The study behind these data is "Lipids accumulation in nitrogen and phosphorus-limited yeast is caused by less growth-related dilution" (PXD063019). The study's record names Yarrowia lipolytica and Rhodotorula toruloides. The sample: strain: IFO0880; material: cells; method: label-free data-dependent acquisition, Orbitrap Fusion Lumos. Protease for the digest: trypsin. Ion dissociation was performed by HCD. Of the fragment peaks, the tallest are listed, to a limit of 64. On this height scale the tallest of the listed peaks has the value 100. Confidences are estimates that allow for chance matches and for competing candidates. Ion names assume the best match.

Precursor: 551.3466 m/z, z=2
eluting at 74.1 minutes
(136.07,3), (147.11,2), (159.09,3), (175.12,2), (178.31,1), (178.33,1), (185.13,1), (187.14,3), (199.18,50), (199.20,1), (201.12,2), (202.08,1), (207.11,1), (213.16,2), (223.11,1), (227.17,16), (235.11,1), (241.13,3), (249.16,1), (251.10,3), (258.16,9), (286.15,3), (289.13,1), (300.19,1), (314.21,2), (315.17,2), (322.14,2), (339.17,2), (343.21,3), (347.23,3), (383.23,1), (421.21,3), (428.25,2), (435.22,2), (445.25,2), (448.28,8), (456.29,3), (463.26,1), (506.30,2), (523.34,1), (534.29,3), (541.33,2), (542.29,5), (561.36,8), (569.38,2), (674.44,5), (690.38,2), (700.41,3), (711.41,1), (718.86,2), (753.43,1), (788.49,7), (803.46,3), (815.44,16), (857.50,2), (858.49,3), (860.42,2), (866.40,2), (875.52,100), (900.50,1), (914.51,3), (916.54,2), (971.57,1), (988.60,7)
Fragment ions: 147.11: y1+; 199.18: a2+; 201.12: int. IS; 202.08: int. SN; 227.17: b2+; 314.21: b3+; 315.17: int. ISN; 347.23: y3+; 428.25: b4+; 448.28: y4+; 541.33: b5+; 561.36: y5+; 674.44: y6+; 788.49: y7+; 857.50: y8-H2O+; 858.49: y8-NH3+; 875.52: y8+; 971.57: y9-NH3+; 988.60: y9+
Best hit: LISNLLTSLK
ID confidence: confident, 99%
Modified residues: none
Matched intensity: 66%
Organism: Rhodotorula toruloides
Precursor neutral mass: 1100.679 Da